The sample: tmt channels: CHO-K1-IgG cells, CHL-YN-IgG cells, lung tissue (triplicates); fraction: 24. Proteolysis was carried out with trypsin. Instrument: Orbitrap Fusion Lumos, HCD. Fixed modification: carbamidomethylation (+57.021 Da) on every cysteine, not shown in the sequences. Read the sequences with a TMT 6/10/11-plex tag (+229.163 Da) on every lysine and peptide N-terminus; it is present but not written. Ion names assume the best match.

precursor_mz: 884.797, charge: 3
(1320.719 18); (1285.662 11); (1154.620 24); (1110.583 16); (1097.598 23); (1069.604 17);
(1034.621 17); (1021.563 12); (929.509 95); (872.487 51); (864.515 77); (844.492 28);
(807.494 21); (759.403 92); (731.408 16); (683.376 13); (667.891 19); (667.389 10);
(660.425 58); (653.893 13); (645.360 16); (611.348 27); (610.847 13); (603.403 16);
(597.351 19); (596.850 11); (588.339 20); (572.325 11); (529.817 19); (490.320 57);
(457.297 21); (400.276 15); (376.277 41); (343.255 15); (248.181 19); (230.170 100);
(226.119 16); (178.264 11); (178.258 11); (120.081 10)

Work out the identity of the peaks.
376.277 y1
490.320 y2
603.403 y3
660.425 y4
807.494 y5
864.515 y6
1034.621 y8
400.276 b2
457.297 b3
588.339 b4
645.360 b5
759.403 b6
872.487 b7
929.509 b8
1097.598 b10
1154.620 b11
1285.662 b12
731.408 a6
844.492 a7
1069.604 a10
226.119 internal GPA
120.081 imm F
230.170 tag ion

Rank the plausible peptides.
GIGMGNLGPAGMGM(ox)EGIGFGINK
Confidence in the match: 90%
Alternatives: GIGMGNLGPAGM(ox)GMEGIGFGINK [5%]
Positional isomers that this scan does not fully resolve.

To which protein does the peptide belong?
Heterogeneous nuclear ribonucleoprotein M (Hnrnpm, A0A9J7JJE4), residues 323 to 345; it is shared, with other genes numbering 5.